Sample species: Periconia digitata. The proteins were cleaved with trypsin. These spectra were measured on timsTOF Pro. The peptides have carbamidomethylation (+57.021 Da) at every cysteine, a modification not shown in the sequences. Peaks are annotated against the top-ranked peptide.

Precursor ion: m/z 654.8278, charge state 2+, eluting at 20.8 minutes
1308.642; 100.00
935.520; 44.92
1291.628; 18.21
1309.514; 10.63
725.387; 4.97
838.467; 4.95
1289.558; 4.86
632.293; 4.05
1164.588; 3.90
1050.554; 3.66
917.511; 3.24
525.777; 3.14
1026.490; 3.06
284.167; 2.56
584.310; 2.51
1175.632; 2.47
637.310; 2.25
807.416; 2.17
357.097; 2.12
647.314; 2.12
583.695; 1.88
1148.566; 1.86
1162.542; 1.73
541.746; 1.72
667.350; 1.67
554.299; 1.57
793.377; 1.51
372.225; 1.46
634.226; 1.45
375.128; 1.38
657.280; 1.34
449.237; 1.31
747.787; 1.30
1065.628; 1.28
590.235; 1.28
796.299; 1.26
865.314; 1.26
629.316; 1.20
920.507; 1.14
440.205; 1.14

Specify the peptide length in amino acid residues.
Residues: 12.

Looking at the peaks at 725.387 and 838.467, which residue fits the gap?
The residue matching the gap of 113.080 is leucine or isoleucine (L/I), residue mass 113.084.

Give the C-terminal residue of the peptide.
Lysine, symbol K.

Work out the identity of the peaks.
284.167 is y2 +HK, 725.387 is y6, 838.467 is y7 +L, 935.520 is y8 +P, 1050.554 is y9 +D, 525.777 is y9++, 1164.588 is y10 +N, 1162.542 is b11, 917.511 is y8-H2O, 357.097 is b4-NH3, 796.299 is b8-NH3, 1308.642 is precursor

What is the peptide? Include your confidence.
{"GSNDPLNDIVHK": 0.99}

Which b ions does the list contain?
b11.

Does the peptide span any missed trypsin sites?
The peptide contains none.

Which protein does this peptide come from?
Uncharacterized protein (PDIGIT_LOCUS14341, A0A9W4XRP9), residues 639 to 650.

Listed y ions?
y2, y6, y7, y8, y9 and y10.